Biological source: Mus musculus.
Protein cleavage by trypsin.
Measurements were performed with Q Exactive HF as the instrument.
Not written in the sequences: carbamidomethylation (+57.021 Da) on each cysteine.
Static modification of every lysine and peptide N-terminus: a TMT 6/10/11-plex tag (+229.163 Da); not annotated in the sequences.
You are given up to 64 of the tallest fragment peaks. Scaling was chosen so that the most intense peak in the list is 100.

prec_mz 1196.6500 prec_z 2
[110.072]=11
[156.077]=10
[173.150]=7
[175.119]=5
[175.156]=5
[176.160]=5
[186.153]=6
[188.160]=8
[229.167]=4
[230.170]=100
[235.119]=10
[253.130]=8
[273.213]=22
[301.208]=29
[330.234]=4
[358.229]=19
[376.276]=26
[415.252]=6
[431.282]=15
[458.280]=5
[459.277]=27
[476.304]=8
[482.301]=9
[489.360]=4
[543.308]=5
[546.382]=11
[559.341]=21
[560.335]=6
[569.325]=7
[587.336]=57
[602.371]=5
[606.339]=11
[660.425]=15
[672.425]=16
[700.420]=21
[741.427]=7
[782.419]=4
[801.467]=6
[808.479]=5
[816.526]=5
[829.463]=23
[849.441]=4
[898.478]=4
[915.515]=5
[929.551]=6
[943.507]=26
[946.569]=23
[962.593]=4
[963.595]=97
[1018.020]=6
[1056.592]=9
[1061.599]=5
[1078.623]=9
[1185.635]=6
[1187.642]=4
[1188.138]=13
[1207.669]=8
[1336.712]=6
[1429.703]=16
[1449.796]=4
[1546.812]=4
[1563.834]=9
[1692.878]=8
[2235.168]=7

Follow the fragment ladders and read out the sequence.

From precursor m/z 1196.6500 and charge 2+, the neutral mass comes to 2391.285 Da.

y series, C-terminal end first, starting from the mass of water plus a proton (19.018):
y1 376.276: +357.258 = K(+229.16)
y2 489.360: +113.084 = L/I
y3 546.382: +57.022 = G
y4 660.425: +114.043 = N
y5 816.526: +156.101 = R
y6 963.595: +147.069 = F
y7 1078.623: +115.028 = D
y8 1207.669: +129.046 = E
y9 1336.712: +129.043 = E
y10 1449.796: +113.084 = L/I
y11 1563.834: +114.038 = N
y12 1692.878: +129.044 = E
From the end of the y ladder to the whole peptide (MH+): 699.41 = a gap of unknown composition

Reading the b ions from the N-terminus, with a proton (1.007) as the start:
b1 301.208: +300.201 = A with the terminal +229.16
b2 358.229: +57.021 = G
b3 459.277: +101.048 = T
b4 587.336: +128.059 = Q
b5 700.420: +113.084 = L/I
b6 829.463: +129.043 = E
b7 943.507: +114.044 = N
b8 1056.592: +113.085 = L/I
b9 1185.635: +129.043 = E
b11 1429.703: +244.068 = perhaps D + E (order unknown)

So the match is AGTQIENIEEDFRNGLK, and its mass works out to 2391.280 Da. These steps cannot tell L from I.

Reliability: 99%
Ions assigned: y1 = 376.276, y2 = 489.360, y3 = 546.382, y4 = 660.425, y5 = 816.526, y6 = 963.595, y7 = 1078.623, y8 = 1207.669, y9 = 1336.712, y10 = 1449.796, y11 = 1563.834, y11^2+ = 782.419, y12 = 1692.878, b1 = 301.208, b2 = 358.229, b3 = 459.277, b4 = 587.336, b5 = 700.420, b6 = 829.463, b7 = 943.507, b8 = 1056.592, b9 = 1185.635, b11 = 1429.703, y6-NH3 = 946.569, y7-NH3 = 1061.599, y11-NH3 = 1546.812, b4-H2O = 569.325, a1 = 273.213, a2 = 330.234, a3 = 431.282, a4 = 559.341, a5 = 672.425, a6 = 801.467, a7 = 915.515, prec-H2O^2+ = 1187.642, prec-NH3^2+ = 1188.138, tag ion = 230.170